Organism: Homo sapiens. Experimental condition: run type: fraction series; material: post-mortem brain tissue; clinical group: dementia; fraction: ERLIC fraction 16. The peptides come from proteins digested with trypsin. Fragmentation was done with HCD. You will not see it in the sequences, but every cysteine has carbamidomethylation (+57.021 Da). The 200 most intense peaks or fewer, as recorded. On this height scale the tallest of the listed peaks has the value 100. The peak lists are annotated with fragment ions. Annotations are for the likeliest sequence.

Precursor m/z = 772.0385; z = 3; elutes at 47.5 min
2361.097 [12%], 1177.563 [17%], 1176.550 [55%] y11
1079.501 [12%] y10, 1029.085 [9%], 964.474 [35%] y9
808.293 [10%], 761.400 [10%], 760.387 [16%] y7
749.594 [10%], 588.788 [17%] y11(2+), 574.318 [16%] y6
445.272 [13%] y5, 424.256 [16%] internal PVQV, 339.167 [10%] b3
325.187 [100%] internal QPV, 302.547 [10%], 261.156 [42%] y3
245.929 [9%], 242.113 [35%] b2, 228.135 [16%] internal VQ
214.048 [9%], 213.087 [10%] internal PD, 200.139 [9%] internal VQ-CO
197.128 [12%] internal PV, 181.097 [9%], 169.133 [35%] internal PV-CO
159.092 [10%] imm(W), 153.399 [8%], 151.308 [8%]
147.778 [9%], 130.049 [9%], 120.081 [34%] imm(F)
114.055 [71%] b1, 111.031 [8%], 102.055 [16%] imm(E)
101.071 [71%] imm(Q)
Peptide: (ac)-AQPVQVAEGSEPDGFWEALGGK, 90%
Mods: acetylation on the N-terminus | Monoisotopic mass: 2313.0913 Da | From protein: Gelsolin (GSN, P06396) | Residues the ladder does not order: V4-E11, G14-F15, A18-L19, G20-K22